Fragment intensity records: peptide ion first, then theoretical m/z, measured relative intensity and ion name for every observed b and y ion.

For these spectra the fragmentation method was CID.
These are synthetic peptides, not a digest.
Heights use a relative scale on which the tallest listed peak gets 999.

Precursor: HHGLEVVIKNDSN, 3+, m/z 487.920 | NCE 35
> 386.71 999 b7++;
> 665.35 758 b12++;
> 690.34 451 y6;
> 673.34 367 b6;
> 337.17 337 b6++;
> 443.25 275 b8++;
> 577.26 255 y5;
> 772.41 207 b7;
> 395.21 189 y7++;
> 345.67 159 y6++;
> 574.27 134 b5;
> 445.23 132 b4;
> 621.83 109 b11++;
> 789.41 106 y7;
> 449.16 102 y4;
> 507.30 47 b9++;
> 287.64 30 b5++;
> 564.32 23 b10++;
> 885.49 23 b8;
> 594.32 21 y11++;
> 220.09 19 y2;
> 332.15 17 b3;
> 509.26 16 y9++;
> 275.13 12 b2;
> 888.48 10 y8;
> 335.12 10 y3;
> 223.12 7 b4++;
> 166.58 6 b3++;
> 289.13 5 y5++;
> 138.07 1 b2++

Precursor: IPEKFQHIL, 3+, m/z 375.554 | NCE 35
> 506.28 999 y8++;
> 440.74 94 b7++;
> 457.76 69 y7++;
> 497.28 68 b8++;
> 245.19 10 y2;
> 211.14 8 b2;
> 132.10 6 y1;
> 785.47 3 y6;
> 393.24 2 y6++;
> 382.24 2 y3;
> 329.19 2 y5++;
> 657.37 2 y5;
> 510.30 1 y4;
> 468.28 1 b4;
> 880.47 1 b7;
> 340.19 1 b3;
> 914.51 1 y7;
> 308.18 1 b5++;
> 743.41 1 b6

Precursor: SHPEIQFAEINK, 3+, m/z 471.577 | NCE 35
> 346.67 999 b6++;
> 721.39 851 y6;
> 455.72 543 b8++;
> 574.32 433 y5;
> 420.21 375 b7++;
> 503.28 337 y4;
> 361.20 324 y6++;
> 564.28 299 b5;
> 692.34 266 b6;
> 520.25 235 b9++;
> 425.23 163 y7++;
> 374.24 115 y3;
> 451.19 102 b4;
> 633.81 89 b11++;
> 287.66 81 y5++;
> 839.40 69 b7;
> 576.79 55 b10++;
> 594.82 54 y10++;
> 282.64 41 b5++;
> 225.10 40 b2;
> 261.16 34 y2;
> 546.29 18 y9++;
> 910.44 11 b8;
> 849.45 11 y7;
> 252.14 10 y4++;
> 481.77 9 y8++;
> 1039.48 9 b9;
> 226.10 8 b4++;
> 147.11 8 y1;
> 322.15 2 b3;
> 962.53 1 y8

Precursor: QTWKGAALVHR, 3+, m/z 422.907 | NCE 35
> 411.25 999 y3;
> 312.18 140 y2;
> 569.83 132 y10++;
> 416.19 114 b3;
> 519.30 114 y9++;
> 524.33 70 y4;
> 262.67 65 y4++;
> 362.22 64 y7++;
> 175.12 53 y1;
> 595.37 44 y5;
> 478.27 42 b9++;
> 546.80 37 b10++;
> 743.38 30 b7;
> 298.19 28 y5++;
> 336.68 24 b6++;
> 206.13 23 y3++;
> 856.47 17 b8;
> 272.65 11 b4++;
> 333.71 10 y6++;
> 230.11 9 b2;
> 723.43 7 y7;
> 672.35 6 b6;
> 666.40 4 y6;
> 955.54 3 b9

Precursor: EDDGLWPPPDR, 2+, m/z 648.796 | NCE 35
> 581.30 999 y5;
> 716.29 518 b6;
> 767.38 174 y6;
> 484.25 81 y4;
> 290.15 79 y2;
> 530.21 77 b5;
> 291.16 17 y5++;
> 584.28 16 y10++;
> 245.08 13 b2;
> 937.49 9 y8;
> 387.20 9 y3;
> 910.39 7 b8;
> 1122.47 6 b10;
> 1052.52 6 y9;
> 880.47 5 y7;
> 417.13 5 b4;
> 360.10 4 b3;
> 384.20 1 y6++;
> 1167.54 1 y10;
> 1007.45 1 b9;
> 469.25 1 y8++

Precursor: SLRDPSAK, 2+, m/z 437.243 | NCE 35
> 472.25 999 b4;
> 402.23 880 y4;
> 727.37 47 b7;
> 656.34 19 b6;
> 218.15 10 y2;
> 147.11 9 y1;
> 305.18 4 y3;
> 328.67 4 b6++;
> 357.22 4 b3;
> 673.36 4 y6;
> 393.73 3 y7++;
> 201.12 3 b2;
> 364.19 3 b7++;
> 259.13 1 y5++;
> 569.30 1 b5;
> 786.45 1 y7;
> 337.19 1 y6++;
> 285.16 1 b5++;
> 236.63 1 b4++